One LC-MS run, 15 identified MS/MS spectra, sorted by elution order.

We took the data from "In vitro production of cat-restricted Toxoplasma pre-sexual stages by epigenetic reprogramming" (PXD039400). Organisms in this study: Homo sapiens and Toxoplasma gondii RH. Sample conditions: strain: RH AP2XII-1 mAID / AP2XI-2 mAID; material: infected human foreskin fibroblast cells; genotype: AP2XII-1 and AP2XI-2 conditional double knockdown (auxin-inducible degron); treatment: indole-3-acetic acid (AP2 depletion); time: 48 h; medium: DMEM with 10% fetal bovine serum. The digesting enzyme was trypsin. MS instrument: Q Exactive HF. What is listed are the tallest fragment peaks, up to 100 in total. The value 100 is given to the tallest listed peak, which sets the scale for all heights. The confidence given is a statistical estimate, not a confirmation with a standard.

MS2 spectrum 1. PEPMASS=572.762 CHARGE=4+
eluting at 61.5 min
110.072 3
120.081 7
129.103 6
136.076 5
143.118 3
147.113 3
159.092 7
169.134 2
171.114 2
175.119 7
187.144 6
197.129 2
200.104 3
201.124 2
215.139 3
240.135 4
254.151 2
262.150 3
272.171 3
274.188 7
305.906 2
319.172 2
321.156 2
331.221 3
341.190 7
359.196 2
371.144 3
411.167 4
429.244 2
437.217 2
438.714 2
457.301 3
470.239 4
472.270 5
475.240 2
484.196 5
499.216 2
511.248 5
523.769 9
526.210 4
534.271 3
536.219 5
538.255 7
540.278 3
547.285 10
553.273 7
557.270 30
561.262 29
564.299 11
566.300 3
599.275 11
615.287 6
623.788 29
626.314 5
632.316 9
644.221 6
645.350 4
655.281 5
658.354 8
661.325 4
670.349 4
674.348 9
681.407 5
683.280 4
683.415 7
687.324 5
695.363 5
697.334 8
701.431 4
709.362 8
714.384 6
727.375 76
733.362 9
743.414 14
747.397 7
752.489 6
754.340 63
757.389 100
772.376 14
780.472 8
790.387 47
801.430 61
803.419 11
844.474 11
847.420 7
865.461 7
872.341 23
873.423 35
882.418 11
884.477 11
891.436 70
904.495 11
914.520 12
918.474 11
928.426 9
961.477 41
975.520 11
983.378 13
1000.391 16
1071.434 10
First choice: AQC[Carbamidomethyl]SVHC[Carbamidomethyl]LDQQSFGLSEGHK
Estimated confidence: almost certain, 99%
Next best: none
Bond coverage: 9 of 19 | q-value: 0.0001
What each peak is: {"immonium H": 110.072, "immonium F": 120.081, "y1-H2O": 129.103, "y1": 147.113, "b2": 200.104, "y3": 341.190, "y4": 470.239, "b9 2+": 536.219, "y5": 557.270, "b11-H2O 2+": 655.281, "y6": 670.349, "y7-H2O": 709.362, "y7": 727.375, "y9": 961.477, "b9": 1071.434}

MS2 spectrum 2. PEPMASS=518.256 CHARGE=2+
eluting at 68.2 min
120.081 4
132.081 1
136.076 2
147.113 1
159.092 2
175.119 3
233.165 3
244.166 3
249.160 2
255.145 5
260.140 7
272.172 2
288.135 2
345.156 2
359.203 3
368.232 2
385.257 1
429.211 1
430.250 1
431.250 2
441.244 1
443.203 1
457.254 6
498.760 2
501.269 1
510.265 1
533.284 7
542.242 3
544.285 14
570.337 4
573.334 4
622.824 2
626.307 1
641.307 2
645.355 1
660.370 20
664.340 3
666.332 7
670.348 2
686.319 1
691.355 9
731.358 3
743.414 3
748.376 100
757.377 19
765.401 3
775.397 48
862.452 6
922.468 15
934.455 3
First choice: TWGFSGGAPR
Estimated confidence: almost certain, 99%
Next best: none
Bond coverage: 7 of 9 | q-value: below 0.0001
What each peak is: {"immonium F": 120.081, "immonium W": 159.092, "y1": 175.119, "y2-NH3": 255.145, "a2": 260.140, "y2": 272.172, "b2": 288.135, "b3": 345.156, "y5": 457.254, "y6": 544.285, "y7": 691.355, "y8": 748.376, "y9": 934.455}

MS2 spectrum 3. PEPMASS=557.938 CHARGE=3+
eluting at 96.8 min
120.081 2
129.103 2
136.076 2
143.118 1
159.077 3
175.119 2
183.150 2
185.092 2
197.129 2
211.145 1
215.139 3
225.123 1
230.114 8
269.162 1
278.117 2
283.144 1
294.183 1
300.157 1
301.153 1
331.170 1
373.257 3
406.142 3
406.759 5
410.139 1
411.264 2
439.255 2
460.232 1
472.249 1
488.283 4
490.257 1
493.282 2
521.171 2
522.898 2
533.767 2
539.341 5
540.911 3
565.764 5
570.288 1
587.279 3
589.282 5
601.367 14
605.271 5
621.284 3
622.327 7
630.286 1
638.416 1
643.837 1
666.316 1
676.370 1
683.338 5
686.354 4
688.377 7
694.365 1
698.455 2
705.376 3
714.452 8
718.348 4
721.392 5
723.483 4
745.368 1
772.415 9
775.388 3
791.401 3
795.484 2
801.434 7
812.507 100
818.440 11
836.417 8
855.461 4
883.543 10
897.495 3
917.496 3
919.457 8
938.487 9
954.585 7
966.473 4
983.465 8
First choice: ELGLEFM[Oxidation]DVEAM[Oxidation]KK
Estimated confidence: highly likely, 90%
Next best: none
Bond coverage: 8 of 13 | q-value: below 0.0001
What each peak is: {"immonium F": 120.081, "y1-H2O": 129.103, "a2": 215.139, "b2-H2O": 225.123, "b3": 300.157, "y4": 493.282, "y9-CH4SO 2+": 533.767, "y9 2+": 565.764, "y10-H2O 2+": 621.284, "y5": 622.327, "y10 2+": 630.286, "y6": 721.392, "y7": 836.417, "y8-CH4SO": 919.457, "y8": 983.465}

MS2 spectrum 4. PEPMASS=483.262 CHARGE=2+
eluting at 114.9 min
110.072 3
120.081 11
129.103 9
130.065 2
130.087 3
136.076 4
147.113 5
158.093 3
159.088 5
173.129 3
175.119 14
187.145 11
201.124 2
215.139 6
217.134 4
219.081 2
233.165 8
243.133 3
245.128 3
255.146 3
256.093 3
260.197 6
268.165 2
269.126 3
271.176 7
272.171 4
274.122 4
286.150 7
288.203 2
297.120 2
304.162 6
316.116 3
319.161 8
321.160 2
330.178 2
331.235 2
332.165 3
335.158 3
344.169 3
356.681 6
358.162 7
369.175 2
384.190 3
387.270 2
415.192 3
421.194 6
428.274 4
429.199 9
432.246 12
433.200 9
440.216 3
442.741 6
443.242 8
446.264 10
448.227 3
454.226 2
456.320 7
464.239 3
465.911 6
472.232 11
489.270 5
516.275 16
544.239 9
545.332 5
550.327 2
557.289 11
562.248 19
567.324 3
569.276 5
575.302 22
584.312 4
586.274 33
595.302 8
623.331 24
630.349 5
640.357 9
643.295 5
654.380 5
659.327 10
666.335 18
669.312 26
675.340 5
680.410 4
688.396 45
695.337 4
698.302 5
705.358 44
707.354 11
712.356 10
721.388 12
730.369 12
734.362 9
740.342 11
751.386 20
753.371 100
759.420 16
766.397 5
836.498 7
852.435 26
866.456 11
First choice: LFC[Carbamidomethyl]LIGDK
Estimated confidence: highly likely, 90%
Next best: none
Bond coverage: 6 of 7 | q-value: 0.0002
What each peak is: {"immonium F": 120.081, "y1-H2O": 129.103, "y1-NH3": 130.087, "y1": 147.113, "a2": 233.165, "y3": 319.161, "b3": 421.194, "y4": 432.246, "y5": 545.332, "y6": 705.358, "y7": 852.435}
Probable co-eluting peptide: TLSAFSWR (2+), giving y1 175.119, b2 215.139, y4 595.302, y5 666.335, y6 753.371, y7 866.456

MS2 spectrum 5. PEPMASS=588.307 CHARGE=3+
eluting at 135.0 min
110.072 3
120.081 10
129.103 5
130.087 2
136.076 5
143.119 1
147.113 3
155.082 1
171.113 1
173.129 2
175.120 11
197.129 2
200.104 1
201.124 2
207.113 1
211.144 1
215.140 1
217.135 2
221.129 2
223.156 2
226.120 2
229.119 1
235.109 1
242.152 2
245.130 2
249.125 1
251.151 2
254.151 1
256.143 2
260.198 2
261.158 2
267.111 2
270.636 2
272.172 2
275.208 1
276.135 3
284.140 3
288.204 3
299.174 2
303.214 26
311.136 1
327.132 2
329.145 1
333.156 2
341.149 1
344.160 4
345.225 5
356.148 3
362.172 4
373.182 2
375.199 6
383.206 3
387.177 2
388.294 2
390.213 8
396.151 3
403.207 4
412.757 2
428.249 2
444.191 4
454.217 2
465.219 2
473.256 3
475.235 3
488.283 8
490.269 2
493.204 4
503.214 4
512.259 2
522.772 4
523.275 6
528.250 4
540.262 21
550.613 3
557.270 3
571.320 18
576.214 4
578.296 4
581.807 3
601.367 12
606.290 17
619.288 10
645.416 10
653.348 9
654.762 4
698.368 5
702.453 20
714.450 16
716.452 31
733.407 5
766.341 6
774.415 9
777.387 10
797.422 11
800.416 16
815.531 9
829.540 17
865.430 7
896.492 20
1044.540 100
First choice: LPEEHIPFFLHNNR
Estimated confidence: almost certain, 99%
Next best: none
Bond coverage: 9 of 13 | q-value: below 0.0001
What each peak is: {"immonium H": 110.072, "immonium F": 120.081, "y1": 175.120, "b2": 211.144, "y4 2+": 270.636, "int PEE": 356.148, "int EEH": 396.151, "y3": 403.207, "int PEEH": 493.204, "int FLHN": 512.259, "y8 2+": 522.772, "y8 2+ isotope": 523.275, "y4": 540.262, "y13 3+": 550.613, "a5": 578.296, "b5": 606.290, "y5": 653.348, "y6": 800.416, "y8": 1044.540}

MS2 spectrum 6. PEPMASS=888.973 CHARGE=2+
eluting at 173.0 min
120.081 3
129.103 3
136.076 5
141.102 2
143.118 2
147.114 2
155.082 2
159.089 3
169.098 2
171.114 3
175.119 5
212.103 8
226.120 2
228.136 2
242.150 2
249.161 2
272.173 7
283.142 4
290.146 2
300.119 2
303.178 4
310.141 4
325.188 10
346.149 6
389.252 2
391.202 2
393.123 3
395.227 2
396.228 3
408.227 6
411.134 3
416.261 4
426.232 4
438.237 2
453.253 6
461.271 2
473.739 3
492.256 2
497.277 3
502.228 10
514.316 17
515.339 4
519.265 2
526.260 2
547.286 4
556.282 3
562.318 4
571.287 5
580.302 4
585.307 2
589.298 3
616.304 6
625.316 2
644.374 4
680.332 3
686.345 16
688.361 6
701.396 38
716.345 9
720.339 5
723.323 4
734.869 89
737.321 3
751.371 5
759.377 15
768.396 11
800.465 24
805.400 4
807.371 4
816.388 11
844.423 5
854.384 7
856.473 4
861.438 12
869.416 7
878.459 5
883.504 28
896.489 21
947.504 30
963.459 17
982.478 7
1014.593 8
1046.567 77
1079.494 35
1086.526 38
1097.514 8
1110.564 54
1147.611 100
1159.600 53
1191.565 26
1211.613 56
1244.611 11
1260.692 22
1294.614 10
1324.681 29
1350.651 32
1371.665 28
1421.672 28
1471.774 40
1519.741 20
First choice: AVAPNLTYM[Oxidation]VGEVIGAR
Estimated confidence: almost certain, 99%
Next best: none
Bond coverage: 11 of 16 | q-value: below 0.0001
What each peak is: {"immonium Y": 136.076, "a2": 143.118, "b2": 171.114, "y1": 175.119, "b3": 242.150, "int APN": 283.142, "y3": 303.178, "int PNL": 325.188, "int APNL": 396.228, "y4": 416.261, "int PNLTY": 589.298, "y6": 644.374, "y7": 701.396, "y14 2+": 768.396, "y8": 800.465, "y9-CH4SO": 883.504, "y9": 947.504, "y10-CH4SO": 1046.567, "y10": 1110.564, "y11-CH4SO": 1147.611, "y11": 1211.613, "b12-H2O": 1244.611, "y12-CH4SO": 1260.692}

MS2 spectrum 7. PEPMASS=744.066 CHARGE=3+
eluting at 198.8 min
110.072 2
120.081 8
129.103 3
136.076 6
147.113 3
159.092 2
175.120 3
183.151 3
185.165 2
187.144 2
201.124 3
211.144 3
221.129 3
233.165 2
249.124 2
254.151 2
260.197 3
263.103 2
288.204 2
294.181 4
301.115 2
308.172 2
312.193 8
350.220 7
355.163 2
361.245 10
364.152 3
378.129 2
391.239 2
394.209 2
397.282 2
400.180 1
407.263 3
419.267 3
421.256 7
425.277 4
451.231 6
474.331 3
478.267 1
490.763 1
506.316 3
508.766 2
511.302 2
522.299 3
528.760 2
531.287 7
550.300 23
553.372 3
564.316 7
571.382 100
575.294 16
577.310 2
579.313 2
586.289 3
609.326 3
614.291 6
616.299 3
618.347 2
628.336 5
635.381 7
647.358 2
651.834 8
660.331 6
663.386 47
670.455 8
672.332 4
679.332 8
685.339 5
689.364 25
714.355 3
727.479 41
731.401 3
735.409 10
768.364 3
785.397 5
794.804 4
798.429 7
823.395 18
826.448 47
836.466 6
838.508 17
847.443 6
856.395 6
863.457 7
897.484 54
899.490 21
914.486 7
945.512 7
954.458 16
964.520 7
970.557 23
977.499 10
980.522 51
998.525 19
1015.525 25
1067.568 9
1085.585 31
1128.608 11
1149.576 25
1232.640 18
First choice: VLHAELYATFDDQGVPLTLK
Estimated confidence: almost certain, 99%
Next best: none
Bond coverage: 16 of 19 | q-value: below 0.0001
What each peak is: {"immonium H": 110.072, "immonium F": 120.081, "y1-H2O": 129.103, "immonium Y": 136.076, "y1": 147.113, "int PL-CO": 183.151, "a2": 185.165, "int PL": 211.144, "int TF-CO": 221.129, "int TF": 249.124, "int GVP": 254.151, "y2": 260.197, "int FD": 263.103, "int PLT-H2O": 294.181, "int DQG": 301.115, "int PLT": 312.193, "b3": 350.220, "y3": 361.245, "int TFD": 364.152, "int FDD": 378.129, "int DQGV": 400.180, "y8-H2O 2+": 419.267, "b4": 421.256, "int PLTL": 425.277, "int LHAE": 451.231, "y4": 474.331, "b9-H2O 2+": 490.763, "b5": 550.300, "y5-H2O": 553.372, "y5": 571.382, "b6": 663.386, "y6": 670.455, "b12-H2O 2+": 679.332, "y7": 727.479, "b7": 826.448, "y8-NH3": 838.508, "b8": 897.484, "y9": 970.557, "b9-H2O": 980.522, "b9": 998.525, "y10-H2O": 1067.568, "y10": 1085.585}

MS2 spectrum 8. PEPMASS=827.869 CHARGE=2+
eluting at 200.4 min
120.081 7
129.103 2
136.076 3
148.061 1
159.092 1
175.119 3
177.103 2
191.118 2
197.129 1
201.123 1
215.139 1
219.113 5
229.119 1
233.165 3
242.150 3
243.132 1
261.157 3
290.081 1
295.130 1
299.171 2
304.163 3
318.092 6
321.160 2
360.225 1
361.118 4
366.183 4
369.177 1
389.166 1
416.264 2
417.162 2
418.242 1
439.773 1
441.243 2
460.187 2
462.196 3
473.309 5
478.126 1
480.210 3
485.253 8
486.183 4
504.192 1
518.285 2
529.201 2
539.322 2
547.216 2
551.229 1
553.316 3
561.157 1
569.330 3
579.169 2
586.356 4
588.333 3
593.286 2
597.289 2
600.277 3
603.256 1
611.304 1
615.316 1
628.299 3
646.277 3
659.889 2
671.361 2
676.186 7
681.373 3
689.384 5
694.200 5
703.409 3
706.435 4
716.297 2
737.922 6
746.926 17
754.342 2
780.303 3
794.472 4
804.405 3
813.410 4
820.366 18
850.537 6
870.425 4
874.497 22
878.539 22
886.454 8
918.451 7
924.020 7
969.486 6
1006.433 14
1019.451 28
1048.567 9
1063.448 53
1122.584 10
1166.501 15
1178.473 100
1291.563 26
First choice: SDDVSVC[Carbamidomethyl]EAVLQGFE
Estimated confidence: highly likely, 90%
Next best: none
Bond coverage: 8 of 14 | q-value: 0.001
What each peak is: {"immonium F": 120.081, "y1": 148.061, "y2": 295.130, "b3": 318.092, "a4": 389.166, "b4": 417.162, "y4-H2O": 462.196, "y4": 480.210, "b5-H2O": 486.183, "b5": 504.192, "y5": 593.286, "b6": 603.256}

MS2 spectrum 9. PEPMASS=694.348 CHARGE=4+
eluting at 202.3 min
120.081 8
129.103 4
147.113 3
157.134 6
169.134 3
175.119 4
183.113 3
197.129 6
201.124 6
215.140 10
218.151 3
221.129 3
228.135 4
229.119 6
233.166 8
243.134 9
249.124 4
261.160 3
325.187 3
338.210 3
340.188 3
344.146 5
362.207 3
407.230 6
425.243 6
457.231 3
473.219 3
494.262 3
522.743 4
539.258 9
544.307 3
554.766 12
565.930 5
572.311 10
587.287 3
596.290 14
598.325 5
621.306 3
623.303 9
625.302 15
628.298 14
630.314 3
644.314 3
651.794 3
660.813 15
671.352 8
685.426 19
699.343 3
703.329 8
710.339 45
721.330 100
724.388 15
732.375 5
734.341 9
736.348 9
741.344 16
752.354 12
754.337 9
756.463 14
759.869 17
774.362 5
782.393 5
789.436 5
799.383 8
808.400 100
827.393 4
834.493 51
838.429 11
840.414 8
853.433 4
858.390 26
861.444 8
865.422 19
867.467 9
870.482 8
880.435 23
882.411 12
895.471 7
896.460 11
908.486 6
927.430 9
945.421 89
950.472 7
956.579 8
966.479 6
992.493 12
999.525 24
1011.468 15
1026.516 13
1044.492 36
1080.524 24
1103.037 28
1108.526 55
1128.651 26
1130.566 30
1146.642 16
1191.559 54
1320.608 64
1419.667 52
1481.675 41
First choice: LDLDIPVQHYVPEFPEKEYEGEK
Estimated confidence: almost certain, 99%
Next best: none
Bond coverage: 11 of 22 | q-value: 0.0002
What each peak is: {"immonium F": 120.081, "y1-H2O": 129.103, "y1": 147.113, "a2": 201.124, "b2": 229.119, "b4": 457.231, "y9 2+": 554.766, "y10 2+": 628.298, "y17 3+": 703.329, "y12 2+": 741.344, "y6": 754.337, "y7": 882.411, "y8": 1011.468, "y18 2+": 1103.037, "y9": 1108.526, "y12": 1481.675}

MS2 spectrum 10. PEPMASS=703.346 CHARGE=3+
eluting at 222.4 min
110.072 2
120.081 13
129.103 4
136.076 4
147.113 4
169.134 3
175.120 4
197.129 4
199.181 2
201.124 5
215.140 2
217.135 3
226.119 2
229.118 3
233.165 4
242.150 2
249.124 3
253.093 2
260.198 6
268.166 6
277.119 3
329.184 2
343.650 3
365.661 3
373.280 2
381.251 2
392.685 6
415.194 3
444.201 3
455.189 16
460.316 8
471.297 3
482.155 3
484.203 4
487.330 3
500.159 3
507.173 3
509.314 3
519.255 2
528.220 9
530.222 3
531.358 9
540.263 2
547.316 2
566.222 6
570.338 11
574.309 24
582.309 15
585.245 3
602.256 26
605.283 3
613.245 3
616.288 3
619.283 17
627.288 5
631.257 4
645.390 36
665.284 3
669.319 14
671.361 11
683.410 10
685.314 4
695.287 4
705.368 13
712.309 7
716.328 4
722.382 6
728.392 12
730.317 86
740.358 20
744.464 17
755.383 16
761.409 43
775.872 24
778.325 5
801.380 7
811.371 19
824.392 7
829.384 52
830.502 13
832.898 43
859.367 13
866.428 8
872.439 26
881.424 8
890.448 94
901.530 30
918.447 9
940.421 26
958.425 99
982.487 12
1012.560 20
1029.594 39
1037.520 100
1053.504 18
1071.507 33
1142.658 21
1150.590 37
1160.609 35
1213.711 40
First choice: TTHDFQVELFEDDASLLK
Estimated confidence: almost certain, 99%
Next best: none
Bond coverage: 13 of 17 | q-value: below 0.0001
What each peak is: {"immonium H": 110.072, "immonium F": 120.081, "y1-H2O": 129.103, "y1": 147.113, "int SL": 201.124, "int VE": 229.118, "int FE-CO": 249.124, "int HD": 253.093, "y2": 260.198, "int FE": 277.119, "b6 2+": 365.661, "y3": 373.280, "b7 2+": 415.194, "b4": 455.189, "y4": 460.316, "int FEDD": 507.173, "y9 2+": 519.255, "int HDFQ": 528.220, "y5": 531.358, "b5": 602.256, "b6-H2O": 712.309, "b6": 730.317, "y7": 761.409, "b7-H2O": 811.371, "b7": 829.384, "b15-H2O 2+": 859.367, "y8-H2O": 872.439, "y8": 890.448, "b8-H2O": 940.421, "b8": 958.425, "y9": 1037.520, "b9-H2O": 1053.504, "b9": 1071.507, "y10": 1150.590}

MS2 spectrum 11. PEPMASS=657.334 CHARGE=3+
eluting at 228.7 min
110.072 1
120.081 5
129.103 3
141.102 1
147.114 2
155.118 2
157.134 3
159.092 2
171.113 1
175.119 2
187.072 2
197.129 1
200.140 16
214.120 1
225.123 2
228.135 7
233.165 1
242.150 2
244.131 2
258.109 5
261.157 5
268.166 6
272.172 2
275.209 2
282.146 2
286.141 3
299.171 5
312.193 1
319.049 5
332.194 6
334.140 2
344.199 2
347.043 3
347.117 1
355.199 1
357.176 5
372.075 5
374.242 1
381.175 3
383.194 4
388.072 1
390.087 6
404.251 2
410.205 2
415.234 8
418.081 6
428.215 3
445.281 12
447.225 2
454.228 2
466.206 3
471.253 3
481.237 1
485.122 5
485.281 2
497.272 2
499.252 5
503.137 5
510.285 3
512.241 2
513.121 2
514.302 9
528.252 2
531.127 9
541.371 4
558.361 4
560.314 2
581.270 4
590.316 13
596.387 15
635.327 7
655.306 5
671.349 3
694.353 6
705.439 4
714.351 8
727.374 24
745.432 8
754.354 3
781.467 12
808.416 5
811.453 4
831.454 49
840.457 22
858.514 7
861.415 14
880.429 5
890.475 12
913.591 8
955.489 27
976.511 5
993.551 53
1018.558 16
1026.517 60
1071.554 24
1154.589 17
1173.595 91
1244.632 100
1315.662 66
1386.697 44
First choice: NLAGEVAAAFADIHGEEKK
Estimated confidence: highly likely, 90%
Next best: none
Bond coverage: 14 of 18 | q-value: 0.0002
What each peak is: {"immonium H": 110.072, "immonium F": 120.081, "y1-H2O": 129.103, "y1": 147.114, "int VA": 171.113, "int GE": 187.072, "a2": 200.140, "int AAA": 214.120, "b2": 228.135, "int LAG": 242.150, "int AGE": 258.109, "y2": 275.209, "b3-NH3": 282.146, "int GEV": 286.141, "b3": 299.171, "int FAD": 334.140, "int AGEV": 357.176, "y3": 404.251, "int FADI": 447.225, "y5": 590.316, "y6": 727.374, "y7": 840.457, "y8": 955.489, "y9": 1026.517, "y10": 1173.595, "y11": 1244.632, "y12": 1315.662, "y13": 1386.697}

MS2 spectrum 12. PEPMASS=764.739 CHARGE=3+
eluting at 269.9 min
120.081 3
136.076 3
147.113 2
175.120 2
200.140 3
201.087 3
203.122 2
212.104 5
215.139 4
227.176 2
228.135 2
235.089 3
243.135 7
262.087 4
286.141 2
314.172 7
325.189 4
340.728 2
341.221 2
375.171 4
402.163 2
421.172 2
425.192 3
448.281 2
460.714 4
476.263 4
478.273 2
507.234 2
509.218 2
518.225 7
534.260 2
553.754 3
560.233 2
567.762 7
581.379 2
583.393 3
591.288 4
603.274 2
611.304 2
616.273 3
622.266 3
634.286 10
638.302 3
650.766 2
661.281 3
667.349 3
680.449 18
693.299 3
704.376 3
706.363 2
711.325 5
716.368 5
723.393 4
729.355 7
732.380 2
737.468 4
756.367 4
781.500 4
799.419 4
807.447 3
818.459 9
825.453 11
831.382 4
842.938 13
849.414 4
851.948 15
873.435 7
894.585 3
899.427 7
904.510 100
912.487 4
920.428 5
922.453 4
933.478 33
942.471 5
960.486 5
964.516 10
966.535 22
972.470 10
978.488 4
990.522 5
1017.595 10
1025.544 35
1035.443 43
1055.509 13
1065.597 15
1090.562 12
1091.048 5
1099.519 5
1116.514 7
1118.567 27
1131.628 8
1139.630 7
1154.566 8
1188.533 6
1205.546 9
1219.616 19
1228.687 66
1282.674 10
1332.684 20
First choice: IEALYQELLEIEREDTTVK
Estimated confidence: almost certain, 99%
Next best: none
Bond coverage: 10 of 18 | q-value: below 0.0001
What each peak is: {"immonium Y": 136.076, "y1": 147.113, "a2": 215.139, "b2": 243.135, "b3": 314.172, "int YQE": 421.172, "y4": 448.281, "int LYQE": 534.260, "y12 2+": 723.393, "y14-H2O 2+": 842.938, "y14 2+": 851.948, "y15 2+": 933.478, "b8": 960.486, "y17 2+": 1025.544, "y9": 1090.562, "y10": 1219.616, "y11": 1332.684}

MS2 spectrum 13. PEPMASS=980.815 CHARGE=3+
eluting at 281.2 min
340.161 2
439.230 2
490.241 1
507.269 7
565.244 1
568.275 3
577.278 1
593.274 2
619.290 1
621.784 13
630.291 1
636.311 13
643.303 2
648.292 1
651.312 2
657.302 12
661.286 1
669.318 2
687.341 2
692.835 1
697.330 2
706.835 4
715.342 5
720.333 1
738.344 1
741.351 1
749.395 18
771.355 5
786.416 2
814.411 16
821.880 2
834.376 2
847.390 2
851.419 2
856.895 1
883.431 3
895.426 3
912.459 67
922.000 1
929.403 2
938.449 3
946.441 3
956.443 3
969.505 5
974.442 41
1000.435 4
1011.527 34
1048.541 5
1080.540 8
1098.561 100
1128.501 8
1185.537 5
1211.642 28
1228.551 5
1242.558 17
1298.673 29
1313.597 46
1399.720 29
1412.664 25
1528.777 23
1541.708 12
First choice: ALEYTHVC[Carbamidomethyl]PGGGAVETSLSVYLENFAR
Estimated confidence: almost certain, 99%
Next best: none
Bond coverage: 16 of 26 | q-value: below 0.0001
What each peak is: {"int PGGGA": 340.161, "int PGGGAV": 439.230, "y4-NH3": 490.241, "y4": 507.269, "b11 2+": 593.274, "y5-NH3": 619.290, "b12 2+": 621.784, "y5": 636.311, "b13-H2O 2+": 648.292, "b13 2+": 657.302, "b6-H2O": 697.330, "b14 2+": 706.835, "b6": 715.342, "y6": 749.395, "b15 2+": 771.355, "a7": 786.416, "b7": 814.411, "b16 2+": 821.880, "y7-NH3": 895.426, "y7": 912.459, "a8": 946.441, "b8": 974.442, "y8": 1011.527, "y9-H2O": 1080.540, "y9": 1098.561, "b11": 1185.537, "y10": 1211.642, "b12": 1242.558, "y11": 1298.673, "b13": 1313.597, "y12": 1399.720, "b14": 1412.664, "y13": 1528.777, "b15": 1541.708}

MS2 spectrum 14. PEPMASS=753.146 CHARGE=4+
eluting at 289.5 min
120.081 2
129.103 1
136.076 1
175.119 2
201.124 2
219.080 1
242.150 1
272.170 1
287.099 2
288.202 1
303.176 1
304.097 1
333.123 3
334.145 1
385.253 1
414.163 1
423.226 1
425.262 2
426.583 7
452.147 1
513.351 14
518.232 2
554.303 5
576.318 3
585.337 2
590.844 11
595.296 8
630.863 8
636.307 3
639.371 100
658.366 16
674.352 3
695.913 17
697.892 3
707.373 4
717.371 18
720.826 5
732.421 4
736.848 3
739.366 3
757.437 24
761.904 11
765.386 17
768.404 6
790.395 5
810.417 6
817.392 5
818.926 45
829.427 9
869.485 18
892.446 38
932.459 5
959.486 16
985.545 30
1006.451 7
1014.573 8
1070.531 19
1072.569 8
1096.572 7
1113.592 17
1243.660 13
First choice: LREFLQNLHLEENM[Oxidation]LQDIVQNIQR
Estimated confidence: almost certain, 99%
Next best: none
Bond coverage: 12 of 23 | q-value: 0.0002
What each peak is: {"immonium F": 120.081, "y1": 175.119, "int LQ": 242.150, "y2": 303.176, "b9 2+": 576.318, "b14 3+": 595.296, "y5": 658.366, "y6": 757.437, "b12 2+": 761.904, "b13-NH3 2+": 810.417, "b13 2+": 818.926, "b14 2+": 892.446, "y8": 985.545, "b8": 1014.573, "b17 2+": 1070.531, "y9-NH3": 1096.572, "y9": 1113.592}

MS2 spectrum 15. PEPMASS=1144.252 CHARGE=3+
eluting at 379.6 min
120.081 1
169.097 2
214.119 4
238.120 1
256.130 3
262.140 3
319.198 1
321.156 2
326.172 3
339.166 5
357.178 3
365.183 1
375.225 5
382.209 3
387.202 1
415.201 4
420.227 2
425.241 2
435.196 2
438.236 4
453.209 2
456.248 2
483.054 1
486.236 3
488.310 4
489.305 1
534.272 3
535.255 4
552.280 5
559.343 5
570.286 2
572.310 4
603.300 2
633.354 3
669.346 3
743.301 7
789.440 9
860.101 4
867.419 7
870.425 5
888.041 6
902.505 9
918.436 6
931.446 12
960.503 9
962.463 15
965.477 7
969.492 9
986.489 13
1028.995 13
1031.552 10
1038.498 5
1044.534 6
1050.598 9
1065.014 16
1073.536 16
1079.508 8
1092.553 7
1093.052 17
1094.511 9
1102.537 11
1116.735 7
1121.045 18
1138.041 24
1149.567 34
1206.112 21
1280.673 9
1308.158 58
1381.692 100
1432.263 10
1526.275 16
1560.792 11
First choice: VNPASTVFGFLGGPHGVFSHEYVELTEAIIDK
Estimated confidence: almost certain, 99%
Next best: none
Bond coverage: 17 of 31 | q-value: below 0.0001
What each peak is: {"immonium F": 120.081, "int PA": 169.097, "b2": 214.119, "int PAS-H2O": 238.120, "int PAS": 256.130, "y2": 262.140, "int PAST": 357.178, "b4-NH3": 365.183, "y3": 375.225, "b4": 382.209, "int PASTV": 456.248, "y4": 488.310, "b6-H2O": 552.280, "y5": 559.343, "b6": 570.286, "b7": 669.346, "y7": 789.440, "y8": 902.505, "y9": 1031.552, "y19 2+": 1092.553, "y19 2+ isotope": 1093.052, "y20 2+": 1121.045, "y21 2+": 1149.567, "y22 2+": 1206.112, "y24 2+": 1308.158, "y25 2+": 1381.692, "y29 2+": 1560.792}